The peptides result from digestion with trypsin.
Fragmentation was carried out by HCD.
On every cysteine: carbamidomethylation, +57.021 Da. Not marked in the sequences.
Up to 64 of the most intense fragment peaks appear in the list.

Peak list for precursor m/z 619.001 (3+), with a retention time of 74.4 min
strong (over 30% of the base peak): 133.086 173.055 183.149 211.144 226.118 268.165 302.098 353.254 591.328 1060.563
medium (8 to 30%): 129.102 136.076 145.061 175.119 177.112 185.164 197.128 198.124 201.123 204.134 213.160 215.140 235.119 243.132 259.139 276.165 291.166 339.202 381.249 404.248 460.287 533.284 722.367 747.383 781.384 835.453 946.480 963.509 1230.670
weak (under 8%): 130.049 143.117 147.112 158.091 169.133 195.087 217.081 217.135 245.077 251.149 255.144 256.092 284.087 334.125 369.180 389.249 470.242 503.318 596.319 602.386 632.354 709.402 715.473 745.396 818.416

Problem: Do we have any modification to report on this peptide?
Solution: No, nothing to report.

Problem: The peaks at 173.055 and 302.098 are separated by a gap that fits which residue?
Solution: Observed difference: 129.043. Matching residue: glutamate (E). Residue mass: 129.043.

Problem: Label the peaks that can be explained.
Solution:
- y1+ +R, 175.119
- y2+ +T, 276.165
- y3+ +L, 389.249
- y4+ +A, 460.287
- y5+ +M, 591.328
- y6+ +M, 722.367
- y7+ +L, 835.453
- y8+ +Q, 963.509
- y9+ +P, 1060.563
- y11+ +GI, 1230.670
- b2+ +GD, 173.055
- b3+ +E, 302.098
- y1-NH3+, 158.091
- y2-NH3+, 259.139
- y8-NH3+, 946.480
- b3-H2O+, 284.087
- a2+, 145.061
- internal-PLG, 268.165
- internal-MMA, 334.125
- internal-IPQ, 339.202
- internal-LPLG, 381.249
- internal-PQLM, 470.242

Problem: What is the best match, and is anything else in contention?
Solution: GDELPLGIPQLMMALTR - secure

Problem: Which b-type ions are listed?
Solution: b2 and b3.